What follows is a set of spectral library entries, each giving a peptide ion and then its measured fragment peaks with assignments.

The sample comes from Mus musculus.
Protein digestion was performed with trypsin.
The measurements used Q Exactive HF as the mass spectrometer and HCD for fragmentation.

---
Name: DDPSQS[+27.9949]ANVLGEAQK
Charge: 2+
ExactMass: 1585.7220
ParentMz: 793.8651
productMz: [101.071,102.055,113.060,120.081,129.054,129.102,130.086,131.070,136.075,147.113,149.081,157.097,167.081,167.091,175.119,181.060,185.056,185.092,186.123,198.087,199.071,202.119,205.106,214.022,214.034,218.150,223.117,226.119,231.061,240.097,240.134,241.128,256.165,257.160,258.108,258.145,283.175,295.139,297.154,301.187,311.171,313.150,315.165,328.113,345.224,346.208,353.180,382.171,501.314,517.295,527.246,532.271,645.356,678.838,744.419,826.401,858.463,929.500,1026.522,1027.511,1044.528,1155.560,1172.585,1259.618]
I: [16,10,13,27,20,100,10,44,14,17,35,11,8,7,7,7,8,18,12,9,5,6,13,13,8,7,11,17,5,5,7,6,7,5,5,8,13,18,12,9,5,21,6,5,6,19,5,7,10,6,9,39,29,6,7,9,9,12,6,8,18,5,10,14]
ion: ["Q immonium","E immonium",null,null,null,"y1-H2O","y1-NH3",null,null,"y1",null,null,null,null,null,null,null,null,null,null,null,null,null,null,null,null,null,null,"b2","int. GEA-H2O",null,null,null,"y2-H2O","int. GEA","y2-NH3",null,"int. PSQ-H2O",null,null,null,"int. PSQ",null,"b3",null,"y3",null,null,null,null,null,"y5","y6","y13 2+","y7",null,"y8","y9","y10-H2O","y10-NH3","y10","y11-NH3","y11","y12"]
Certainty: fairly confident

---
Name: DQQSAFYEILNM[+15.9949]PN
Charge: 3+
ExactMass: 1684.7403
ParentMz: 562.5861
productMz: [101.071,102.055,106.780,119.049,120.081,120.546,125.219,133.060,136.076,137.276,170.093,181.061,213.086,228.134,230.113,244.092,262.084,268.392,280.619,283.142,293.112,304.181,337.112,341.217,372.150,375.168,377.148,426.239,449.603,512.208,530.219,677.285,854.985,935.643,1000.920,1617.088]
I: [8,20,6,6,41,5,5,21,100,5,8,7,8,11,63,13,13,5,5,5,10,5,5,14,10,19,8,5,5,13,7,9,6,6,5,6]
ion: ["Q immonium","E immonium",null,null,"F immonium",null,null,"y1","Y immonium",null,null,null,"y2-NH3","int. LN","y2","b2","int. NM[+15.9949]",null,null,null,"int. YE",null,null,"int. ILN","b3","int. LNM[+15.9949]","y3",null,null,"b5-H2O","b5","b6",null,null,null,null]
Certainty: confident